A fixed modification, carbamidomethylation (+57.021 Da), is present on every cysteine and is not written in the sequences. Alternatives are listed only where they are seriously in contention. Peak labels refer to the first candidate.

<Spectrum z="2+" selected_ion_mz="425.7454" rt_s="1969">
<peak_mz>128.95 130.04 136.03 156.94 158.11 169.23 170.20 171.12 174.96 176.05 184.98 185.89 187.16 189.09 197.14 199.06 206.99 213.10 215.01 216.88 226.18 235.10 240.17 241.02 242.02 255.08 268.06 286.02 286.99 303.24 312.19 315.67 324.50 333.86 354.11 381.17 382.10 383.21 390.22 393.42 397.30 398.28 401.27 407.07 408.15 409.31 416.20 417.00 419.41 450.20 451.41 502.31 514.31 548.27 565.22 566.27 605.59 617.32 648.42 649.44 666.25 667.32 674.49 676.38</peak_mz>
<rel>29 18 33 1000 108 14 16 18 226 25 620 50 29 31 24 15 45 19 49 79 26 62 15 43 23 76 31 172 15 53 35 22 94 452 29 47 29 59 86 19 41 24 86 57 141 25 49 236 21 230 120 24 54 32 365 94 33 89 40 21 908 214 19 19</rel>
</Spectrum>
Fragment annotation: 174.96 y1, 303.24 y2, 450.20 y3, 565.22 y4, 666.25 y5, 333.86 y5^2, 390.22 y6^2, 184.98 b2, 286.02 b3, 401.27 b4, 268.06 b3-H2O, 383.21 b4-H2O, 156.94 a2 or y1-H2O, 417.00 prec-H2O^2, 566.27 y4 iso1, 667.32 y5 iso1
Hits:
* ALTDFKR (99%)
Modifications: none; Mass error: +6.3 ppm; Bond coverage: 6 of 6; Taxon: Escherichia coli; Measured neutral mass: 849.476 Da; Residues the ladder does not order: none

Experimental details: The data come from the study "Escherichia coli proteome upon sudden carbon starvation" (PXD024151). The sample under study is from Escherichia coli. The study compares the proteome of Escherichia coli in exponential growth in LB with cells that were suddenly shifted to carbon-free M9 salts for 4 hours. Each condition has two biological replicates, analysed label-free. Sample conditions: material: cells. Digestion protease: trypsin. Data were collected with CID fragmentation on LTQ Orbitrap Elite. Expect fragment mass errors of up to 0.5 m/z.